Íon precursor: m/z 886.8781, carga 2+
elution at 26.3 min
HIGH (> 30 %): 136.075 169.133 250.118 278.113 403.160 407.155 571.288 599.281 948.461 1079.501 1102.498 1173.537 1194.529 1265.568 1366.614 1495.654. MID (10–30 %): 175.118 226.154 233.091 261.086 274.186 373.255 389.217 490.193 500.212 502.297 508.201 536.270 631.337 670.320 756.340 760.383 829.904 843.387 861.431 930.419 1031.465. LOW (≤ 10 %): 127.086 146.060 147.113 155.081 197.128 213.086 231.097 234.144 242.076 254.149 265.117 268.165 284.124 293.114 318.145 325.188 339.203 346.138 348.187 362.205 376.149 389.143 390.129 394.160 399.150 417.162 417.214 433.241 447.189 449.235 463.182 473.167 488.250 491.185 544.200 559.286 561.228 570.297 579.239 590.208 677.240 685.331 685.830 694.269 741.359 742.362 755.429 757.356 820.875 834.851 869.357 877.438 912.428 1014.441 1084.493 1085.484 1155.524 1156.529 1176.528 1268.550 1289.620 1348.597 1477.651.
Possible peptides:
#1 NYETADMSTEEEVVR (probable)
PTMs: none; Theoretical neutral mass: 1771.7571 Da; Intensity explained: 58%; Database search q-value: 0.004; Measured neutral mass: 1771.742 Da; Order not fixed by the main ion series: N1-Y2
Assigned peaks:
* 136.075 = Imm-Y
* 175.118 = y1
* 213.086 = ET-H2O internal
* 231.097 = ET internal
* 250.118 = a2
* 261.086 = b2-NH3
* 265.117 = YE-CO internal
* 274.186 = y2
* 278.113 = b2
* 293.114 = YE internal
* 373.255 = y3
* 376.149 = YET-H2O internal
* 389.143 = b3-H2O
* 390.129 = b3-NH3
* 394.160 = YET internal
* 407.155 = b3
* 417.162 = ETAD internal
* 490.193 = b4-H2O
* 502.297 = y4
* 508.201 = b4
* 561.228 = b5-H2O
* 579.239 = b5
* 631.337 = y5
* 677.240 = b6-NH3
* 694.269 = b6
* 760.383 = y6
* 861.431 = y7
* 948.461 = y8
* 1079.501 = y9
* 1194.529 = y10
* 1265.568 = y11
* 1348.597 = y12-H2O
* 1366.614 = y12
* 1477.651 = y13-H2O
* 1495.654 = y13

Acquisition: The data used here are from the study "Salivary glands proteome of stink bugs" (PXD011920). Sample details: material: salivary glands (mature females); extract: soluble protein, trypsin digest. The digesting enzyme was trypsin. Measurements were performed with Q Exactive Plus as the instrument.